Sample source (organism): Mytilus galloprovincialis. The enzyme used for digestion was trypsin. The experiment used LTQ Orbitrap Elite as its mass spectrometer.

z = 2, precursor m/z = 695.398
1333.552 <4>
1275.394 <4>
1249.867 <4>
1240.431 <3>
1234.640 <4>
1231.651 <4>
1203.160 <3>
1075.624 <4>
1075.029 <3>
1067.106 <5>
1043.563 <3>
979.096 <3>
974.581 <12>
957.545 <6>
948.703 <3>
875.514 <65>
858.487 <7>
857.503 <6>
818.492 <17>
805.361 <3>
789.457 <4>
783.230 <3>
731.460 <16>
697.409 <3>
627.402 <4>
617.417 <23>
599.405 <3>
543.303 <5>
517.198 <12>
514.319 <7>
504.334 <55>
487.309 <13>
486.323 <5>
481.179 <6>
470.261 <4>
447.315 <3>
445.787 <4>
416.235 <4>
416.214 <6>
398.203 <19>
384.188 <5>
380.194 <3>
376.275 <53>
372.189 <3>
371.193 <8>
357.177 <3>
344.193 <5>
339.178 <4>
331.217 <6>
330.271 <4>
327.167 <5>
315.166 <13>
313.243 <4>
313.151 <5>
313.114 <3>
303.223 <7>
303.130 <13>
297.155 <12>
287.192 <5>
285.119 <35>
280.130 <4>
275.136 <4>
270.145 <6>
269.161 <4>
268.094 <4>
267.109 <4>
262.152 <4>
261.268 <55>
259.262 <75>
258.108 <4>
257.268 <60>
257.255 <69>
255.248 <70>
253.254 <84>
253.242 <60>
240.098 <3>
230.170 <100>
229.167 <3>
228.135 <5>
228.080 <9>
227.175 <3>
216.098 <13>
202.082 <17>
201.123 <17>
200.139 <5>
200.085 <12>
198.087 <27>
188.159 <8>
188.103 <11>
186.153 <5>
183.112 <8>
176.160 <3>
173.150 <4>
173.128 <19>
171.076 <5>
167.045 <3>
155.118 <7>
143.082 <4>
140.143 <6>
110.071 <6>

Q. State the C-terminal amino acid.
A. Lysine, K.

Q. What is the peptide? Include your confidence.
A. LSNTVGSNIQK(tmt)
Reliability: firm

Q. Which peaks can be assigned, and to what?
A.
230.170,tag ion
875.514,y6
504.334,y2
376.275,y1
285.119,SNT-H2O internal
617.417,y3
398.203,b4-H2O
173.128,a2
818.492,y5
201.123,b2
731.460,y4
303.130,SNT internal
315.166,b3
487.309,y2-NH3
974.581,y7
297.155,b3-H2O
183.112,b2-H2O
858.487,y6-NH3
857.503,y6-H2O
416.214,b4
486.323,y2-H2O
1075.624,y8
599.405,y3-H2O
372.189,NTVG internal

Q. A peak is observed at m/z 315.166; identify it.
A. Assignment for m/z 315.166: b3, i.e. the first 3 residues (LSN), charge 1+.

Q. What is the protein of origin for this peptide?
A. Syntaxin-7 (MGAL_10B058403, A0A8B6EA65), residues 32 to 42.

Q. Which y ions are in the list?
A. y1, y2, y3, y4, y5, y6, y7 and y8.

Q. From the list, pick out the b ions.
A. b2, b3 and b4.